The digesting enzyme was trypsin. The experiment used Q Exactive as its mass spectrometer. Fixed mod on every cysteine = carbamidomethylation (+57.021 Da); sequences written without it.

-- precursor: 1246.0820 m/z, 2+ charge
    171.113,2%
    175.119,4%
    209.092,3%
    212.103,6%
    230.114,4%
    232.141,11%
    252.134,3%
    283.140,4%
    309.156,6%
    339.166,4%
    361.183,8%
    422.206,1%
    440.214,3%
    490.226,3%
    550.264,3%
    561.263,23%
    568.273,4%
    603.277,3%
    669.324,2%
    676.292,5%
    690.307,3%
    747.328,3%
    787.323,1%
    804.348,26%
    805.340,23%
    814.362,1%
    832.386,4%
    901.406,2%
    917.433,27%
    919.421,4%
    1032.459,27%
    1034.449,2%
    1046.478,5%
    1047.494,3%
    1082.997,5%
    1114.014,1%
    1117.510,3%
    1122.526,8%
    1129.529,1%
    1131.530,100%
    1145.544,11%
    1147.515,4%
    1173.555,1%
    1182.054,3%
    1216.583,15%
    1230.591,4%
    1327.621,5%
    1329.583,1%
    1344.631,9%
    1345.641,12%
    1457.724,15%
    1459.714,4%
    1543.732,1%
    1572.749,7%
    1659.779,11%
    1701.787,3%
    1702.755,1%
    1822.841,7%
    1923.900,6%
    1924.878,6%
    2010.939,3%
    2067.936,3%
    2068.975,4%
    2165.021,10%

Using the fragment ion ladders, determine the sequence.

The precursor at m/z 1246.0820 with charge 2+ has a neutral mass of 2490.149 Da.

y ions: C-terminus first, starting mass water plus a proton (19.018):
y1 175.119: +156.101 = R
y2 232.141: +57.022 = G
y3 361.183: +129.042 = E
y4 490.226: +129.043 = E
y5 561.263: +71.037 = A
y6 676.292: +115.029 = D
y7 747.328: +71.036 = A
y8 804.348: +57.020 = G
y9 917.433: +113.085 = L/I
y10 1032.459: +115.026 = D
y11 1145.544: +113.085 = L/I
y12 1216.583: +71.039 = A
y13 1344.631: +128.048 = Q
y14 1457.724: +113.093 = L/I
y15 1572.749: +115.025 = D
y16 1659.779: +87.030 = S
y17 1822.841: +163.062 = Y
y18 1923.900: +101.059 = T
y19 2010.939: +87.039 = S
y21 2165.021: +154.082 = a gap, perhaps G + P
Going from the last y ion to the whole peptide (MH+): 326.14 = perhaps Y + Y

Here is the b series, read from the N-terminus and starting from a proton (1.007):
b? 230.114: +229.107 = a gap, perhaps Q + T
b? 568.273: +338.159 = a gap, left open
b? 669.324: +101.051 = T
b? 832.386: +163.062 = Y
b? 919.421: +87.035 = S
b? 1034.449: +115.028 = D
b? 1459.714: +425.265 = a gap, left open

b 230.114 plus y 2165.021 differs from the neutral mass plus two protons by 97.03 = P

From these steps alone: [229.107 Da]P[154.082 Da]STYSDLQALDLGADAEEGR. L is written for L/I.

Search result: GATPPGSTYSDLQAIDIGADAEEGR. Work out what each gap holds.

229.107: GAT, 229.106 by calculation
154.082: PG, 154.074 by calculation
Total: 2490.151 Da calculated, 2490.149 Da from the precursor.

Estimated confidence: very strong
Fragment assignments:
171.113: int. IG
175.119: y1
212.103: b3-H2O
230.114: b3
232.141: y2
252.134: int. PPG
309.156: b4-H2O
339.166: int. PPGS
361.183: y3
440.214: int. PPGST
490.226: y4
550.264: b7-H2O
561.263: y5
568.273: b7
603.277: int. PPGSTY
669.324: b8
676.292: y6
747.328: y7
787.323: y8-NH3
804.348: y8
832.386: b9
901.406: b10-H2O
917.433: y9
919.421: b10
1032.459: y10
1034.449: b11
1082.997: y21²⁺
1122.526: y22-H2O²⁺
1131.530: y22²⁺
1145.544: y11
1182.054: y23²⁺
1216.583: y12
1327.621: y13-NH3
1329.583: b14-NH3
1344.631: y13
1345.641: y13 isotope
1457.724: y14
1459.714: b15
1572.749: y15
1659.779: y16
1822.841: y17
1923.900: y18
2010.939: y19
2067.936: y20
2165.021: y21